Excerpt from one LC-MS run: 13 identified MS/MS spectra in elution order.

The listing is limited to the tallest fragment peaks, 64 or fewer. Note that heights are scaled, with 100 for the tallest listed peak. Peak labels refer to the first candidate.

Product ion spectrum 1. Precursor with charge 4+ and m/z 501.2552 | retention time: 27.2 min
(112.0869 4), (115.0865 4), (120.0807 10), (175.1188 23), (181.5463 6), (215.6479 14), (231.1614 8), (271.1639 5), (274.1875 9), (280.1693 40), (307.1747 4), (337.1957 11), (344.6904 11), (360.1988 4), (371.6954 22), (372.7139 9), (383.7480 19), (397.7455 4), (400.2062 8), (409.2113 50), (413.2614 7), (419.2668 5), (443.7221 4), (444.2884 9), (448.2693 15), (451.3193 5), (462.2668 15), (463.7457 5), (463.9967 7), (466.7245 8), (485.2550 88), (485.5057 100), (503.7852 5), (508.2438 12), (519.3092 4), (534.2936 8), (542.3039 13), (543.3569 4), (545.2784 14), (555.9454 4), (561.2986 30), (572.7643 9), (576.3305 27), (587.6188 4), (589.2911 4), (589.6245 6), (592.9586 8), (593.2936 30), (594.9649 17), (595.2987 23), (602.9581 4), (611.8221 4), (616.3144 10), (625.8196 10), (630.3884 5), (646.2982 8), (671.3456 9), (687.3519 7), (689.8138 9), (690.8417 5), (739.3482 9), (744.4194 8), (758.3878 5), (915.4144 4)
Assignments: 485.5057 precursor-CH4SO++++ isotope, 485.2550 precursor-CH4SO++++, 409.2113 y6++, 280.1693 y4++, 593.2936 b7++, 175.1188 y1+, 462.2668 b5++, 215.6479 y3++, 542.3039 y4-NH3+, 344.6904 y5++, 120.0807 F immonium, 671.3456 y5-NH3+, 274.1875 y2+, 400.2062 y6-H2O++, 231.1614 b1++, 466.7245 y7++, 413.2614 y3-NH3+, 630.3884 b3-NH3+, 271.1639 y4-H2O++, 543.3569 b2-NH3+, 397.7455 b4++, 112.0869 R-NH3 immonium, 915.4144 y7-NH3+
Putative peptide: (tmtpro)-RVSFEM(ox)DEEERVR
How sure: high

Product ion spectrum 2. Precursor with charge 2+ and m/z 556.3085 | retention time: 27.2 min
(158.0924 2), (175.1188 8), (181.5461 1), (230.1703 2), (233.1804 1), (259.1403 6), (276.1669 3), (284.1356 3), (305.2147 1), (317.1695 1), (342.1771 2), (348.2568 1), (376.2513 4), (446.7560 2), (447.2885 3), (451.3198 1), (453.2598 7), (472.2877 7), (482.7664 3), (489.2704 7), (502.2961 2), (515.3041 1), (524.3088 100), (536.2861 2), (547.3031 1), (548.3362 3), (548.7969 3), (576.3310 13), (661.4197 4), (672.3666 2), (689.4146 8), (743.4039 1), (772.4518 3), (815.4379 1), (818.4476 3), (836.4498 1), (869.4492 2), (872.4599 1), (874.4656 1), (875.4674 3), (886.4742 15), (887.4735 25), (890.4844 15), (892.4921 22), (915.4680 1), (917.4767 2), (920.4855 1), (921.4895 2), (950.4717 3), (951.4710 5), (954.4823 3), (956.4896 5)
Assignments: 524.3088 precursor-CH4SO++, 576.3310 b3+, 175.1188 y1+, 689.4146 b4+, 472.2877 y4-CH4SO+, 259.1403 y2-NH3+, 376.2513 b1+, 661.4197 a4+, 772.4518 b5-CH4SO+, 447.2885 b2+, 548.3362 a3+, 276.1669 y2+, 818.4476 b5-H2O+, 672.3666 y6-CH4SO+, 158.0924 y1-NH3+, 536.2861 y4+, 305.2147 tag ion, 348.2568 a1+, 547.3031 precursor-H2O++, 836.4498 b5+
Putative peptide: (tmtpro)-AAELM(ox)TR
How sure: high

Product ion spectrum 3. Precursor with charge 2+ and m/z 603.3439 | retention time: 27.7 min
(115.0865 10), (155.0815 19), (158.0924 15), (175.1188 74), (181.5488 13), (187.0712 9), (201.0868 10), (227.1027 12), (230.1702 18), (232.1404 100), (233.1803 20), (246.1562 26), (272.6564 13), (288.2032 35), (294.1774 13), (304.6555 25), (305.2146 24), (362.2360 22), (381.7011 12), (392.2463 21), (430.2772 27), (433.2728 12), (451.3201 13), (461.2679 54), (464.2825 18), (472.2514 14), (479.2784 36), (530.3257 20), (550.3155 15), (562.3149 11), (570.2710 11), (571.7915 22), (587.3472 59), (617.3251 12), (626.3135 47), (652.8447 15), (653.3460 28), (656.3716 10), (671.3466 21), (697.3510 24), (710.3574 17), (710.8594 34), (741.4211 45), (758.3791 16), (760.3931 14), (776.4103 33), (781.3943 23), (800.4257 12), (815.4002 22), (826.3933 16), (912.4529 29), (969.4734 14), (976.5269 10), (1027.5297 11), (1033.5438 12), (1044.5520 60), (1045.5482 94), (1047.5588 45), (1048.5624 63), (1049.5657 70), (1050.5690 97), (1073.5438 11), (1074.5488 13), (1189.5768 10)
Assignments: 175.1188 y1+, 776.4103 b5+, 430.2772 y4+, 246.1562 y2+, 305.2146 tag ion, 550.3155 b3+, 158.0924 y1-NH3+, 800.4257 y8+, 656.3716 y6+
Putative peptide: (tmtpro)-TGSPELAAR
How sure: fairly high
Likely interfering peptide: (tmtpro)-GPAGPGPGPGSGAAPEAR (3+, m/z 602.99): 472.2514 y4+, 530.3257 b3+, 587.3472 b4+, 671.3466 y7+, 741.4211 b6+, 758.3791 y8+, 815.4002 y9+, 912.4529 y10+, 969.4734 y11+, 1049.5657 b10+

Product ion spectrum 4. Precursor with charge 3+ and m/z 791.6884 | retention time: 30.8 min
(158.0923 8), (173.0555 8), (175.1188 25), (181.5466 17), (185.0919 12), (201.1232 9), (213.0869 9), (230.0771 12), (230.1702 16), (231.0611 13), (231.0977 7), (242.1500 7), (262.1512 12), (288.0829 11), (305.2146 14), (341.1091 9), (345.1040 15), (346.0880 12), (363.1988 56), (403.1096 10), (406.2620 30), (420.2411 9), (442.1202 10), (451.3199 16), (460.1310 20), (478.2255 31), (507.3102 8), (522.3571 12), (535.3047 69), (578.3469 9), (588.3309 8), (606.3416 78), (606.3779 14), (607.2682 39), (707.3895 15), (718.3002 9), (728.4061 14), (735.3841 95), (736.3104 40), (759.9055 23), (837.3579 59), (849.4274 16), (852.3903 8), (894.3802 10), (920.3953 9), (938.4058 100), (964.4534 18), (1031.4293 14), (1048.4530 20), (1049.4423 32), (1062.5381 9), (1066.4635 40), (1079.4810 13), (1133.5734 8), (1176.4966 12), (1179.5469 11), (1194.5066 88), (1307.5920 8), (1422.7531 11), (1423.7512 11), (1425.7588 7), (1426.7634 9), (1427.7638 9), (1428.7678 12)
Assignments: 938.4058 y8+, 735.3841 b4+, 1194.5066 b9+, 606.3416 b3+, 535.3047 b2+, 837.3579 y7+, 363.1988 y3+, 736.3104 y6+, 1066.4635 y9+, 607.2682 y5+, 1049.4423 y9-NH3+, 478.2255 y4+, 406.2620 b1+, 175.1188 y1+, 1048.4530 y9-H2O+, 964.4534 b7+, 849.4274 b6+, 707.3895 a4+, 345.1040 internal-GGDD, 305.2146 tag ion, 231.0611 internal-DD, 1079.4810 b8+, 230.0771 internal-GGD, 346.0880 internal-DDD, 262.1512 y2+, 1176.4966 b9-H2O+, 1179.5469 y10+, 288.0829 internal-GDD, 403.1096 internal-GDDD, 920.3953 y8-H2O+, 578.3469 a3+, 213.0869 internal-TE-H2O, 718.3002 y6-H2O+, 158.0923 y1-NH3+, 507.3102 a2+, 588.3309 b3-H2O+, 1307.5920 b10+, 173.0555 internal-GD, 231.0977 internal-TE, 242.1500 internal-LQ
Putative peptide: (tmtpro)-TEAEGGDDDLQTTEEDTSR
How sure: high

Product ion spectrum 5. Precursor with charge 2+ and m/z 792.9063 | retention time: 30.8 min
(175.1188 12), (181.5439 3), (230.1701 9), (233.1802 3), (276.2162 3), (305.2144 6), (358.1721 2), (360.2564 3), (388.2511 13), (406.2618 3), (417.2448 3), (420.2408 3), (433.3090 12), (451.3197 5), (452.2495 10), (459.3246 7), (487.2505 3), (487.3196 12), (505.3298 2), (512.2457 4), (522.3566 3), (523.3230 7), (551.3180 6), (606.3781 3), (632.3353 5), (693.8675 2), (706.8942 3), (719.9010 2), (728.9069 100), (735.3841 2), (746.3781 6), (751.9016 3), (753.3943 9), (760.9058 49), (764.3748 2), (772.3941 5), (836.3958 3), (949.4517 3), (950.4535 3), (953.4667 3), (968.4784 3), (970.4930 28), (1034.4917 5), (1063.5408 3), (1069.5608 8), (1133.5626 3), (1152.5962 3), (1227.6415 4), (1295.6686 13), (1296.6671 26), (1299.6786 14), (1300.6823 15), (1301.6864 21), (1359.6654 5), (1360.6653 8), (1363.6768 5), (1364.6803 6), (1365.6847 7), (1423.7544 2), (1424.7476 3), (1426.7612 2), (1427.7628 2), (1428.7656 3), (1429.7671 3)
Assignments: 760.9058 precursor-CH4SO++, 970.4930 y10-CH4SO+, 487.3196 b2-CH4SO+, 175.1188 y1+, 452.2495 b1+, 1069.5608 y11-CH4SO+, 523.3230 a2+, 305.2144 tag ion, 551.3180 b2+, 632.3353 y6+, 1034.4917 y10+, 772.3941 y8-CH4SO+, 836.3958 y8+, 417.2448 y3+, 953.4667 b6+, 487.2505 y4-NH3+, 1133.5626 y11+
Putative peptide: (tmtpro)-M(ox)VPTGM(ox)GASLER
How sure: fairly high

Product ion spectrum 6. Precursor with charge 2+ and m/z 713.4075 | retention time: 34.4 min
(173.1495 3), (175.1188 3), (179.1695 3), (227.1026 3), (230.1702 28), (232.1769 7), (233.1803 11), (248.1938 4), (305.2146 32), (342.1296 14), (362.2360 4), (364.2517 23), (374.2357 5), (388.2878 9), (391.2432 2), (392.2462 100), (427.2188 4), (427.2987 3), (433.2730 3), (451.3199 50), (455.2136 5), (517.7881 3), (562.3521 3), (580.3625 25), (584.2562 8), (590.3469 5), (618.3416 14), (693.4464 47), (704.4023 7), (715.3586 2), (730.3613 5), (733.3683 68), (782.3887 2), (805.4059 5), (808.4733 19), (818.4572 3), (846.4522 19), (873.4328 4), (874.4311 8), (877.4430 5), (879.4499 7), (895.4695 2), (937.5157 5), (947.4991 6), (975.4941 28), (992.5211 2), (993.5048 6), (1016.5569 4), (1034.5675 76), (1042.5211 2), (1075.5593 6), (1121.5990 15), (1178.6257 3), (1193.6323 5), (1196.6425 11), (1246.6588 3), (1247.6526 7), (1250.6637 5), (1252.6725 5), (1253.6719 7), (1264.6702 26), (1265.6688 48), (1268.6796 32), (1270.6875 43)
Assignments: 392.2462 b1+, 1034.5675 y6+, 733.3683 b4+, 451.3199 y1+, 693.4464 y3+, 305.2146 tag ion, 975.4941 b6+, 580.3625 y2+, 364.2517 a1+, 808.4733 y4+, 846.4522 b5+, 618.3416 b3+, 342.1296 internal-PED, 584.2562 internal-PEDLE, 704.4023 precursor-H2O++, 947.4991 a6+, 455.2136 internal-PEDL, 937.5157 y5+, 590.3469 a3+, 1016.5569 y6-H2O+, 227.1026 internal-PE, 562.3521 y2-H2O+, 818.4572 a5+, 517.7881 y6++, 715.3586 b4-H2O+
Putative peptide: (tmtpro)-SPEDLEK(tmtpro)
How sure: high

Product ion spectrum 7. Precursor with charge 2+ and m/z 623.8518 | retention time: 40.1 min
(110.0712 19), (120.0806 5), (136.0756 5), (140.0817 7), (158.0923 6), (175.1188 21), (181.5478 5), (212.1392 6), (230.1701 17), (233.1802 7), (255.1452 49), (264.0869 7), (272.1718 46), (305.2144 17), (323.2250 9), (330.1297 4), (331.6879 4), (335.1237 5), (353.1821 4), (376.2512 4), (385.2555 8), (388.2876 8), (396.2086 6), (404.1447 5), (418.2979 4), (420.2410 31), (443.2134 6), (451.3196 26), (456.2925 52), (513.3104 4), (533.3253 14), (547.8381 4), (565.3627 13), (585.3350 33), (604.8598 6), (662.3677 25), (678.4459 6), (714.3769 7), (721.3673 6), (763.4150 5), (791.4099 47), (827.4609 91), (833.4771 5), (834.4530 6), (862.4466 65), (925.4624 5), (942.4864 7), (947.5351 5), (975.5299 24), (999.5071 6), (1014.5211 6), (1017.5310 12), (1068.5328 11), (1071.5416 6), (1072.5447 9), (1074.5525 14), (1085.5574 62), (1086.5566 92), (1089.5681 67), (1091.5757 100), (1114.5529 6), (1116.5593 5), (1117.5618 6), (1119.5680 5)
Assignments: 827.4609 y7+, 862.4466 b5+, 456.2925 y4+, 255.1452 y2-NH3+, 791.4099 b4+, 272.1718 y2+, 585.3350 y5+, 420.2410 b1+, 662.3677 b3+, 975.5299 b6+, 175.1188 y1+, 305.2144 tag ion, 533.3253 b2+, 385.2555 y3+, 714.3769 y6+, 834.4530 a5+, 443.2134 internal-IEEA, 158.0923 y1-NH3+, 947.5351 a6+, 763.4150 a4+, 330.1297 internal-EEA
Putative peptide: (tmtpro)-DIEEAIPR
How sure: high

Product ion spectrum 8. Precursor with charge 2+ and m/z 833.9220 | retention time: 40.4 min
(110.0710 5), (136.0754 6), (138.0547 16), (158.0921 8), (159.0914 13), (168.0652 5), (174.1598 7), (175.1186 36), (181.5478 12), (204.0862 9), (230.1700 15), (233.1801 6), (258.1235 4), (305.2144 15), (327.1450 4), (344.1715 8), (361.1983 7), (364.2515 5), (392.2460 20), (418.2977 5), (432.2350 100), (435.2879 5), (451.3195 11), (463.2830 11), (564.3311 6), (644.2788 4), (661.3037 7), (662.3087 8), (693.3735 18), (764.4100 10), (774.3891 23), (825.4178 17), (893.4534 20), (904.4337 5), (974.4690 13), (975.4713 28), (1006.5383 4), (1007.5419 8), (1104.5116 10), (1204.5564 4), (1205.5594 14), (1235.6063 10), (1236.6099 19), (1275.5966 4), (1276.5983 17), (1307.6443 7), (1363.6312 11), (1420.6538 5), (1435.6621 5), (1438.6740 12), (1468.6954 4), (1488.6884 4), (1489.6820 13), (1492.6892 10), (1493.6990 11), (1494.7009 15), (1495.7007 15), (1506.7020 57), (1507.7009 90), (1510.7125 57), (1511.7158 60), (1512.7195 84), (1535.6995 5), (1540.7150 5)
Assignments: 432.2350 y3+, 175.1186 y1+, 774.3891 y7+, 893.4534 b6+, 392.2460 b1+, 693.3735 b4+, 305.2144 tag ion, 974.4690 y9+, 159.0914 W immonium, 463.2830 b2+, 764.4100 b5+, 1235.6063 b10+, 344.1715 y2-NH3+, 158.0921 y1-NH3+, 361.1983 y2+, 661.3037 y6+, 564.3311 b3+, 364.2515 a1+, 435.2879 a2+, 1006.5383 b7+, 1204.5564 y11+, 644.2788 y6-NH3+, 1275.5966 y12+
Putative peptide: (tmtpro)-SATEAELGGDAWR
How sure: high

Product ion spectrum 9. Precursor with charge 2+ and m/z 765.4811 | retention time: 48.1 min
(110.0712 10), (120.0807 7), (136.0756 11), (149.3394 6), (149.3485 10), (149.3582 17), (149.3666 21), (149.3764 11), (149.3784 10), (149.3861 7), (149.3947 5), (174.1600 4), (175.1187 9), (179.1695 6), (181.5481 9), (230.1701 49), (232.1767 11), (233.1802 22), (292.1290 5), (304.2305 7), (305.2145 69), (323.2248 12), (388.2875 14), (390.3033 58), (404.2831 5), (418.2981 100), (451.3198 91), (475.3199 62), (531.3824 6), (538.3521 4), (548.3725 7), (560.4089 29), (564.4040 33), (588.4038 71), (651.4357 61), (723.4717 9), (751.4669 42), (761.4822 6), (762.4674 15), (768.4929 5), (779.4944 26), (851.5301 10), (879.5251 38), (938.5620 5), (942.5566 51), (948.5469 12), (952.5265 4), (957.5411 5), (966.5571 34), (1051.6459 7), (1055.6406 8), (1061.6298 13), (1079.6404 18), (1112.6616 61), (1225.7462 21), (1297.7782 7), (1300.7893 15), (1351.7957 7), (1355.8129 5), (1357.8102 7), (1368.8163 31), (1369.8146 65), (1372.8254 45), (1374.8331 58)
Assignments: 418.2981 b1+, 451.3198 y1+, 588.4038 b3+, 305.2145 tag ion, 475.3199 b2+, 651.4357 y3+, 1112.6616 y7+, 390.3033 a1+, 942.5566 y5+, 751.4669 b4+, 879.5251 b5+, 966.5571 b6+, 564.4040 y2+, 560.4089 a3+, 779.4944 y4+, 1079.6404 b7+, 762.4674 y4-NH3+, 1061.6298 b7-H2O+, 948.5469 b6-H2O+, 136.0756 Y immonium, 851.5301 a5+, 723.4717 a4+, 1055.6406 y6+, 1051.6459 a7+, 761.4822 y4-H2O+, 938.5620 a6+, 292.1290 internal-YQ
Putative peptide: (tmtpro)-IGIYQSLK(tmtpro)
How sure: high

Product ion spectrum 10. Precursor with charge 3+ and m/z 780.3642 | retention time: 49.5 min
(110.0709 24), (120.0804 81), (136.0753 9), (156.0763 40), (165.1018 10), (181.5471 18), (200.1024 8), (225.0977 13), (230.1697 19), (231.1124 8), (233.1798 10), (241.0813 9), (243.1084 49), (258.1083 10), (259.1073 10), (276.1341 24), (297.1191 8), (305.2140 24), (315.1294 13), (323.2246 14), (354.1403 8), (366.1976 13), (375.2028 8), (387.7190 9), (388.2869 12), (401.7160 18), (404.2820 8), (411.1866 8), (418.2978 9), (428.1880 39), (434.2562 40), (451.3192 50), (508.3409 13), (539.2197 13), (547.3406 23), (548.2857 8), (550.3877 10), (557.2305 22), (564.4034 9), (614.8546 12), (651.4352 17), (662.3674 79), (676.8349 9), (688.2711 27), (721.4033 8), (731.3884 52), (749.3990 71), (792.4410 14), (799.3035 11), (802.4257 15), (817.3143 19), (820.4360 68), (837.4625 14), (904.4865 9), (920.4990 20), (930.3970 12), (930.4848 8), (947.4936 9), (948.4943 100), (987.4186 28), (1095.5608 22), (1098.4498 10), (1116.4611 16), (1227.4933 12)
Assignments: 948.4943 b6+, 120.0804 F immonium, 662.3674 b3+, 749.3990 b4+, 820.4360 b5+, 731.3884 b4-H2O+, 243.1084 y2+, 156.0763 y1+, 434.2562 b1+, 428.1880 y4+, 987.4186 y9+, 688.2711 y6+, 110.0709 H immonium, 276.1341 internal-QF, 305.2140 tag ion, 547.3406 b2+, 1095.5608 b7+, 557.2305 y5+, 920.4990 a6+, 817.3143 y7+, 1116.4611 y10+, 802.4257 b5-H2O+, 792.4410 a5+, 225.0977 y2-H2O+, 539.2197 y5-H2O+, 315.1294 internal-QEG, 1227.4933 y11-NH3+, 930.3970 y8+, 799.3035 y7-H2O+, 258.1083 internal-QE, 1098.4498 y10-H2O+, 200.1024 internal-AQ, 930.4848 b6-H2O+, 354.1403 y3-NH3+, 297.1191 internal-QEG-H2O, 721.4033 a4+
Putative peptide: (tmtpro)-ELDSAQFQEGLEMEGQSH
How sure: high

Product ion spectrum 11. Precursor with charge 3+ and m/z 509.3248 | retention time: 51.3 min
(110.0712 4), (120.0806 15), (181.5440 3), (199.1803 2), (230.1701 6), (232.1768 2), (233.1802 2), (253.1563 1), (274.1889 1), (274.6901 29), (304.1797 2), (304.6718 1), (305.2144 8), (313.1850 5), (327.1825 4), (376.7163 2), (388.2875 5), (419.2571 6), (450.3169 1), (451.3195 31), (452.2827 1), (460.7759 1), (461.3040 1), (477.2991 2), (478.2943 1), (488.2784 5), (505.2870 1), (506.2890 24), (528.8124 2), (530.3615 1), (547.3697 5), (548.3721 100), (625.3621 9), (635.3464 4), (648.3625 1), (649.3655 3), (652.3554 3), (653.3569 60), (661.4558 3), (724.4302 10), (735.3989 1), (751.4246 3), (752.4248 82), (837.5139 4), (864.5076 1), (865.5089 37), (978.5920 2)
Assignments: 548.3721 y2+, 752.4248 b4+, 653.3569 b3+, 865.5089 b5+, 451.3195 y1+, 274.6901 y2++, 506.2890 b2+, 120.0806 F immonium, 724.4302 a4+, 625.3621 a3+, 305.2144 tag ion, 419.2571 b1+, 488.2784 b2-H2O+, 635.3464 b3-H2O+, 837.5139 a5+, 661.4558 y3+, 978.5920 b6+, 478.2943 a2+, 735.3989 b4-NH3+, 530.3615 y2-H2O+
Putative peptide: (tmtpro)-NSFVLIPK(tmtpro)
How sure: high

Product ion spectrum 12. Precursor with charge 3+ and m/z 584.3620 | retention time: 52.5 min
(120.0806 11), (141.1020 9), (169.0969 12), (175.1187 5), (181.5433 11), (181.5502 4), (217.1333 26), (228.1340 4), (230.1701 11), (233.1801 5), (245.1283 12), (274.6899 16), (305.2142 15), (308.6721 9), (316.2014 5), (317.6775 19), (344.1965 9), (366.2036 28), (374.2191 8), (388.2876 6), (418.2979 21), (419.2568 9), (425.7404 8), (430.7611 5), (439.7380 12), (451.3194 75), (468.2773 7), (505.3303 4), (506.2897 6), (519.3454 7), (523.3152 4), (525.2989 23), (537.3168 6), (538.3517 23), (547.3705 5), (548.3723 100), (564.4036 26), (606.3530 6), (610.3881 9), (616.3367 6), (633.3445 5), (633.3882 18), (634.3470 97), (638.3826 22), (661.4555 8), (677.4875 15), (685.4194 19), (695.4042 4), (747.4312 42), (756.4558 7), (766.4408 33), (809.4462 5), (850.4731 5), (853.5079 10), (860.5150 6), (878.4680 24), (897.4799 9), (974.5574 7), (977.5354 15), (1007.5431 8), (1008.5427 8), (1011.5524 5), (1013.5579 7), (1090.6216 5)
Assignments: 548.3723 y2+, 634.3470 b3+, 451.3194 y1+, 878.4680 b5+, 274.6899 y2++, 305.2142 tag ion, 977.5354 b6+, 120.0806 F immonium, 419.2568 b1+, 344.1965 internal-PFV, 661.4555 y3+, 616.3367 b3-H2O+, 506.2897 b2+, 606.3530 a3+, 850.4731 a5+, 1090.6216 b7+
Putative peptide: (tmtpro)-NSQPFVLLPK(tmtpro)
How sure: high
Likely interfering peptide: (tmtpro)-YGIQMPAFSK(tmtpro) (3+, m/z 584.00): 525.2989 b2+, 538.3517 y2+, 638.3826 b3+, 685.4194 y3+, 756.4558 y4+, 766.4408 b4+, 853.5079 y5+, 897.4799 b5+

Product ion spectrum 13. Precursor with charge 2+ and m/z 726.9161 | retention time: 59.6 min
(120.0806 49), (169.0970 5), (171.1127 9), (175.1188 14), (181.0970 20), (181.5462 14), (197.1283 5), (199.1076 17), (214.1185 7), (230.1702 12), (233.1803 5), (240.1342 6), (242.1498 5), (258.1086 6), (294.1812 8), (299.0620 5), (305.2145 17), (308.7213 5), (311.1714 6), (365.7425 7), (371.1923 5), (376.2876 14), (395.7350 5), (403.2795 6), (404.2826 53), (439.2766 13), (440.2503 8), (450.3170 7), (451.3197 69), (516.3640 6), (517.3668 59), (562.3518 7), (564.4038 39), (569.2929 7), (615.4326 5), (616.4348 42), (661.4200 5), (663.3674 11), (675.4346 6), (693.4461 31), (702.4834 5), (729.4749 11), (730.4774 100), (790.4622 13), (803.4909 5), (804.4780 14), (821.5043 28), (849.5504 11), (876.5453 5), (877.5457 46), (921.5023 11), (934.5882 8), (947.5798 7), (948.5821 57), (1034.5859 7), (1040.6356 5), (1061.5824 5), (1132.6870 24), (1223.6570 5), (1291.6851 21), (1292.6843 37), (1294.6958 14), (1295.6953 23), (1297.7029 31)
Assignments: 305.2145 tag ion, 175.1188 y1+, 790.4622 b5+, 663.3674 y5+, 921.5023 b6+, 562.3518 b3+, 1034.5859 b7+, 661.4200 b4+, 1061.5824 y9+
Putative peptide: (tmtpro)-SAVVEMLIMR
How sure: fairly high

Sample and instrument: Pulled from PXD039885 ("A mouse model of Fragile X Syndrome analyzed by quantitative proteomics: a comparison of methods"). Species sampled: Mus musculus. The sample: material: cerebellum; tmt mix: wild type and Fmr1 knockout. The peptides result from digestion with trypsin. Instrument and fragmentation method: Orbitrap Eclipse, HCD.